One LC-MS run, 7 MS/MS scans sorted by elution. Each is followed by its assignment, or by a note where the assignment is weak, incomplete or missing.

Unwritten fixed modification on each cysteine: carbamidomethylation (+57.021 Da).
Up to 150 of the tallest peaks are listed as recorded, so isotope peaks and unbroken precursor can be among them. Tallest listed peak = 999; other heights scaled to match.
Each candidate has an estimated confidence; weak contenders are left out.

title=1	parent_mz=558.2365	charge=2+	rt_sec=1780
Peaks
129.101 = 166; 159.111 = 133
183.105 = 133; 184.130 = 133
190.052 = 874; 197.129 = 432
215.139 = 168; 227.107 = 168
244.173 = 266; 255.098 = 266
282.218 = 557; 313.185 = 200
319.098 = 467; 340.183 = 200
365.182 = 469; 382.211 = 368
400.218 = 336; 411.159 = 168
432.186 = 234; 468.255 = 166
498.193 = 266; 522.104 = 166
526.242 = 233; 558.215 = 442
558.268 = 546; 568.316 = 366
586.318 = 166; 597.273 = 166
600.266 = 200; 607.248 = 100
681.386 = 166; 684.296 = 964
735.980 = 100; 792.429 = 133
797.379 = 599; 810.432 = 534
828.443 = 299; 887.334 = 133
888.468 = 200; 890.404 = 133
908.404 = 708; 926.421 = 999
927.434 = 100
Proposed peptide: (+42.01)-M(+15.99)ELSVSS(+79.97)PK (confidence 98%)
Molecular formula: C43H75N10O20PS; Residues whose order the peaks leave open: S7-K9
Annotation: 411.159 y3, 498.193 y4, 597.273 y5, 684.296 y6, 797.379 y7, 926.421 y8, 190.052 b1, 319.098 b2, 432.186 b3, 129.101 y1-H2O, 313.185 y3-H3PO4, 400.218 y4-H3PO4, 586.318 y6-H3PO4, 828.443 y8-H3PO4, 908.404 y8-H2O, 255.098 b2-CH4SO, 600.266 b5-H2O

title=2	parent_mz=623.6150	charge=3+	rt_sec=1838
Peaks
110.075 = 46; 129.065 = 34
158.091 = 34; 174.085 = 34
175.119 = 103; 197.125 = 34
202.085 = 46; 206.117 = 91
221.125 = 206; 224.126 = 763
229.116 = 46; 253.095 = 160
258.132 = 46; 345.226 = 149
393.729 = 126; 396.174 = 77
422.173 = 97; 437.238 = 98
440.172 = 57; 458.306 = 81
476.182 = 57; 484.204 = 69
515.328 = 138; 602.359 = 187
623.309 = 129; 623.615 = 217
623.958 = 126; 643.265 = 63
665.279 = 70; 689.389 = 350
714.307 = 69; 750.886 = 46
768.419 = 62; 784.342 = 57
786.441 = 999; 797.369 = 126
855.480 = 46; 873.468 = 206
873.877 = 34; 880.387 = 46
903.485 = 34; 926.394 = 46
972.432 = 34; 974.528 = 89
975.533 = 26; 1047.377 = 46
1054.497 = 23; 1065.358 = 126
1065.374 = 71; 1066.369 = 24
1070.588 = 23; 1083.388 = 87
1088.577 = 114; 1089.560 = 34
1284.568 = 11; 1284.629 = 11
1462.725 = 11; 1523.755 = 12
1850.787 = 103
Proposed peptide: NSS(+79.97)FQHNTSPSSGIGIR (confidence 85%) or NS(+79.97)SFQHNTSPSSGIGIR (confidence 10%)
The site of the modification is ambiguous.
Molecular formula: C74H118N25O30P; Residues whose order the peaks leave open: N1-S2, F4-H6, G15-I16
Annotation for the leading candidate: 175.119 y1, 345.226 y3, 458.306 y4, 515.328 y5, 602.359 y6, 689.389 y7, 786.441 y8, 393.729 y8++, 873.468 y9, 437.238 y9++, 974.528 y10, 1088.577 y11, 750.886 y14++, 202.085 b2, 1083.388 b9, 158.091 y1-NH3, 855.480 y9-H2O, 1065.374 b9-H2O, 174.085 a2, 623.615 precursor+++, 975.533 y10 M+1, 1066.369 b9-H2O M+1

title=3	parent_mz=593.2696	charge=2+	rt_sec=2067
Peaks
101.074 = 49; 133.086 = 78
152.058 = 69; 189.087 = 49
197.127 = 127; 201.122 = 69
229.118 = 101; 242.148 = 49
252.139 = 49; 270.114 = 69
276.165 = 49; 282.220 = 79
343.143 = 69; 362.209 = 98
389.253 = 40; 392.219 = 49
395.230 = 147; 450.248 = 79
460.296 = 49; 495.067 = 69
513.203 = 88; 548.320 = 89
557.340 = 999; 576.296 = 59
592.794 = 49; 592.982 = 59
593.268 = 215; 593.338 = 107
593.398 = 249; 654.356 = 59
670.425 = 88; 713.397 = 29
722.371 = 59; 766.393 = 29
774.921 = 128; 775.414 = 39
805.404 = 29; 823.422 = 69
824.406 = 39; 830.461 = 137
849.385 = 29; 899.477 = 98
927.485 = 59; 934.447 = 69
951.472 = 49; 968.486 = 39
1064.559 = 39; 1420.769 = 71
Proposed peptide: TSS(+79.97)CIPAITR (confidence 98%)
Molecular formula: C45H81N14O19PS; Residues whose order the peaks leave open: T1-S2, T9-R10
Annotation: 276.165 y2, 389.253 y3, 460.296 y4, 557.340 y5, 670.425 y6, 830.461 y7, 189.087 b2, 899.477 y8-H3PO4, 450.248 y8-H3PO4++, 593.268 precursor++

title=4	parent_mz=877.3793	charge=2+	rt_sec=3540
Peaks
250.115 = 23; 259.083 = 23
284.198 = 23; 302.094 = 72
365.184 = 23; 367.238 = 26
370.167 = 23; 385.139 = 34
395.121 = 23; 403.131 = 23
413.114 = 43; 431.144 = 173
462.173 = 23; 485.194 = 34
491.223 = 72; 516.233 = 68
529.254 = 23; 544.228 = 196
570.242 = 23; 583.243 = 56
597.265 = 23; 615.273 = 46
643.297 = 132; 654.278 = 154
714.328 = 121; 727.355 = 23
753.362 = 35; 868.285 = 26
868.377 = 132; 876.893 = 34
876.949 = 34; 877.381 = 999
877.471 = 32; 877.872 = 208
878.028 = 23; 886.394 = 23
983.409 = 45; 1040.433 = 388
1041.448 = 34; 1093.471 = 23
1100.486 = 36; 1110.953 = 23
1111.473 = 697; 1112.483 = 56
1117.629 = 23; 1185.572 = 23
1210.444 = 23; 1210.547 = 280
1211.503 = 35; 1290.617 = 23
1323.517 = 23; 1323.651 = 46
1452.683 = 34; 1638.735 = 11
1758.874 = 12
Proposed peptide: AGDKDGVAY(+79.97)T(+79.97)LVTQR (confidence 20%) or AGDKDGVAY(+79.97)TLVT(+79.97)QR (confidence 20%) or AGDKDGVAYT(+79.97)LVT(+79.97)QR (confidence 20%) or something unlisted (confidence 40%)
The site of the modification is ambiguous.
Annotation for the leading candidate: 1040.433 y7, 1111.473 y8, 1210.547 y9, 544.228 b6, 643.297 b7, 714.328 b8, 597.265 y9-NH3++, 868.377 precursor-H2O++, 877.381 precursor++, 1112.483 y8 M+1

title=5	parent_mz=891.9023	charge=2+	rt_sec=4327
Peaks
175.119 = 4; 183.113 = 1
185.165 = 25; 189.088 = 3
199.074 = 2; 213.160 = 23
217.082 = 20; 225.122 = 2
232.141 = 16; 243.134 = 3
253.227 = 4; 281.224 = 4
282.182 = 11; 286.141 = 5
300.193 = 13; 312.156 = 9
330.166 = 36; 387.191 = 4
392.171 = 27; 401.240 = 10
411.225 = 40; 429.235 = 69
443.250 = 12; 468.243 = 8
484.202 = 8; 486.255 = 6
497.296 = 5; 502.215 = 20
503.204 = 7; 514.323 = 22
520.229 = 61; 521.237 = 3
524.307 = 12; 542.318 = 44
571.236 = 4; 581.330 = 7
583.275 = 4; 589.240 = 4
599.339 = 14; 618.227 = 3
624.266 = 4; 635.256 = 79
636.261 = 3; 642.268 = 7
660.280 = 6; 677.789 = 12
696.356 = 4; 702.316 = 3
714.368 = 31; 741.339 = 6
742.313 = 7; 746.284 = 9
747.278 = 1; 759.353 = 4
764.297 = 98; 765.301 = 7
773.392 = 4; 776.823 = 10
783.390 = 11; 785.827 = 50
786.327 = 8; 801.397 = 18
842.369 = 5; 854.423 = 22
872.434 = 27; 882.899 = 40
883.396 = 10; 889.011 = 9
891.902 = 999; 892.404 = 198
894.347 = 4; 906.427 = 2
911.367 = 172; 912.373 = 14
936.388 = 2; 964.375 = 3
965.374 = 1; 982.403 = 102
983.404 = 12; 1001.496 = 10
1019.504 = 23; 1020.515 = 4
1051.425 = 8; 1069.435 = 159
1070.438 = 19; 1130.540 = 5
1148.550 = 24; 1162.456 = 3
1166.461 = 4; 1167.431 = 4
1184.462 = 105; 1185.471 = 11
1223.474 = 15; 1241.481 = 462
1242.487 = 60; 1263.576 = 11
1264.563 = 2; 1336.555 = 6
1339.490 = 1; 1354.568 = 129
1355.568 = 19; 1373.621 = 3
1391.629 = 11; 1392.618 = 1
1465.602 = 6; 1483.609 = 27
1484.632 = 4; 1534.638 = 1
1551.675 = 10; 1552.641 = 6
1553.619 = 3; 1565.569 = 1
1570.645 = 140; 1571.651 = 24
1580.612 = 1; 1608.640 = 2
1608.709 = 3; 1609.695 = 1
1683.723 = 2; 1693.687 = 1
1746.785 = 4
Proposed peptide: VISELGDSAFEDQCGR (confidence 99%)
Molecular formula: C73H115N21O29S; Residues whose order the peaks leave open: none
Annotation: 175.119 y1, 232.141 y2, 392.171 y3, 520.229 y4, 635.256 y5, 764.297 y6, 911.367 y7, 982.403 y8, 1069.435 y9, 1184.462 y10, 1241.481 y11, 1354.568 y12, 677.789 y12++, 1483.609 y13, 742.313 y13++, 1570.645 y14, 785.827 y14++, 1683.723 y15, 842.369 y15++, 213.160 b2, 300.193 b3, 429.235 b4, 542.318 b5, 599.339 b6, 714.368 b7, 801.397 b8, 872.434 b9, 1019.504 b10, 1148.550 b11, 1263.576 b12, 1391.629 b13, 1551.675 b14, 503.204 y4-NH3, 618.227 y5-NH3, 746.284 y6-H2O, 747.278 y6-NH3, 894.347 y7-NH3, 1051.425 y9-H2O, 1166.461 y10-H2O, 1167.431 y10-NH3, 1223.474 y11-H2O, 1336.555 y12-H2O, 1465.602 y13-H2O, 1552.641 y14-H2O, 1553.619 y14-NH3, 776.823 y14-H2O++, 282.182 b3-H2O, 411.225 b4-H2O, 524.307 b5-H2O, 581.330 b6-H2O, 696.356 b7-H2O, 783.390 b8-H2O, 854.423 b9-H2O, 1001.496 b10-H2O, 1130.540 b11-H2O, 1373.621 b13-H2O, 1534.638 b14-NH3, 185.165 a2, 401.240 a4, 514.323 a5, 882.899 precursor-H2O++, 891.902 precursor++, 189.088 int. SE-CO, 217.082 int. SE, 225.122 int. EL-H2O, 243.134 int. EL, 286.141 int. LGD, 312.156 int. ISE-H2O, 330.166 int. ISE, 443.250 int. ISEL, 521.237 y4 M+1, 636.261 y5 M+1, 765.301 y6 M+1, 786.327 y14++ M+1, 883.396 precursor-H2O++ M+1, 892.404 precursor++ M+1, 912.373 y7 M+1, 983.404 y8 M+1, 1020.515 b10 M+1, 1070.438 y9 M+1, 1185.471 y10 M+1, 1242.487 y11 M+1, 1355.568 y12 M+1, 1571.651 y14 M+1

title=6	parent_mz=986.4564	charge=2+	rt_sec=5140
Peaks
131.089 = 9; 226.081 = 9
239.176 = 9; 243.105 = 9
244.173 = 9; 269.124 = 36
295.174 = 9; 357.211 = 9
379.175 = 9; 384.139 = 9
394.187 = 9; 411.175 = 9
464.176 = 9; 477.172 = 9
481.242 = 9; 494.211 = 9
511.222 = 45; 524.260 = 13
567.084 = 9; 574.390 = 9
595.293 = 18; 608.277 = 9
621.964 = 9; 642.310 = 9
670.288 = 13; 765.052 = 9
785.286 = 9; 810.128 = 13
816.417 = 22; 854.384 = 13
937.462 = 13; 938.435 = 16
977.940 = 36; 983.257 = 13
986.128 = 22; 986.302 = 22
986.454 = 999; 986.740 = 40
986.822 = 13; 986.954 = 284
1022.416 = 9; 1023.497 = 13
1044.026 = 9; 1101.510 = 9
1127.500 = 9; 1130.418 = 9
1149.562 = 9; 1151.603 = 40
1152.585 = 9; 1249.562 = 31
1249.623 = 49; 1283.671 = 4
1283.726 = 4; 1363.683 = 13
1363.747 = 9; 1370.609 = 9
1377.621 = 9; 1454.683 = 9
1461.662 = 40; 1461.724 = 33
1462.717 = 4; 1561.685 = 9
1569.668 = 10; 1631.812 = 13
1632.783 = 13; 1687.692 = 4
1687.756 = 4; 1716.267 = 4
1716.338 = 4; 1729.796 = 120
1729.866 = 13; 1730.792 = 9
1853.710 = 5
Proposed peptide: NQPGNPDPESEVIALS(+79.97)PK (confidence 90%)
Molecular formula: C81H131N22O33P; Residues whose order the peaks leave open: N1-Q2, G4-N5, P8-E9, S10-I13, A14-K18
Annotation: 595.293 y5, 1023.497 y9, 1249.623 y11, 1461.662 y13, 1632.783 y15, 1729.796 y16, 243.105 b2, 511.222 b5, 608.277 b6, 1377.621 b13, 1151.603 y11-H3PO4, 1363.683 y13-H3PO4, 1631.812 y16-H3PO4, 816.417 y16-H3PO4++, 226.081 b2-NH3, 379.175 b4-H2O, 937.462 precursor-H3PO4++, 977.940 precursor-NH3++, 986.454 precursor++, 269.124 int. PGN, 986.954 precursor++ M+1, 1730.792 y16 M+1

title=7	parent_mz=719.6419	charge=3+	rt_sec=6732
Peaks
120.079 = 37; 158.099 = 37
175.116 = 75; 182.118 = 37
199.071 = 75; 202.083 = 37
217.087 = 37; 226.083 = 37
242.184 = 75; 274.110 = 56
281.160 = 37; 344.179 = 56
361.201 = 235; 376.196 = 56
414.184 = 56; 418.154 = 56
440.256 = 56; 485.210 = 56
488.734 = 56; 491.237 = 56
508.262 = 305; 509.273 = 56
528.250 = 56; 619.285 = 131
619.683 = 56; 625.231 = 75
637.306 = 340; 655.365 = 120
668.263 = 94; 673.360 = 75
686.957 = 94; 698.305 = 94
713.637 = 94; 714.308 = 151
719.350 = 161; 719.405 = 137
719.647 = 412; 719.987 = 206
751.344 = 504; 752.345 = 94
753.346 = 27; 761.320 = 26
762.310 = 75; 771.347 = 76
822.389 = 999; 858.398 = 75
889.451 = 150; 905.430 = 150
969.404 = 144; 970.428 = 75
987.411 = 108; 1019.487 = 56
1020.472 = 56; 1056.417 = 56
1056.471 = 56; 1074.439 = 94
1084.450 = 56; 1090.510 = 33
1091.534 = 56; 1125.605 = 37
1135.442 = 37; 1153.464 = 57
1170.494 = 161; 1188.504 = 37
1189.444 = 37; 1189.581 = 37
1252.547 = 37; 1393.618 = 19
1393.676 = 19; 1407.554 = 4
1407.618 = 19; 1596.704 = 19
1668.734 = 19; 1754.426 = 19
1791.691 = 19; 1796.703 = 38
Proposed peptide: KLS(+79.97)FSQSESNM(+15.99)ANEFWR (confidence 50%) or KLSFS(+79.97)QSESNM(+15.99)ANEFWR (confidence 45%)
The site of the modification is ambiguous.
Annotation for the leading candidate: 175.116 y1, 361.201 y2, 508.262 y3, 637.306 y4, 751.344 y5, 822.389 y6, 485.210 y7++, 1170.494 y9, 242.184 b2, 771.347 b6, 987.411 b8, 1074.439 b9, 1188.504 b10, 668.263 b11++, 1796.703 b15, 491.237 y3-NH3, 1153.464 y9-NH3, 673.360 b6-H3PO4, 889.451 b8-H3PO4, 969.404 b8-H2O, 1056.417 b9-H2O, 488.734 b9-H3PO4++, 1090.510 b10-H3PO4, 619.285 b11-H3PO4++, 698.305 precursor-CH4SO+++, 713.637 precursor-H2O+++, 202.083 int. SN, 418.154 int. SESN, 120.079 imm F, 752.345 y5 M+1, 753.346 y5 M+2

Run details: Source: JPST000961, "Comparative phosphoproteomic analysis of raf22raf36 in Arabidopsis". The specimen is from Arabidopsis thaliana. Phosphopeptide-enriched protein digests from Arabidopsis plants analysed by LC-MS/MS on a TripleTOF 5600. The sample was digested using trypsin. The mass spectrometer used for acquisition was TripleTOF 5600.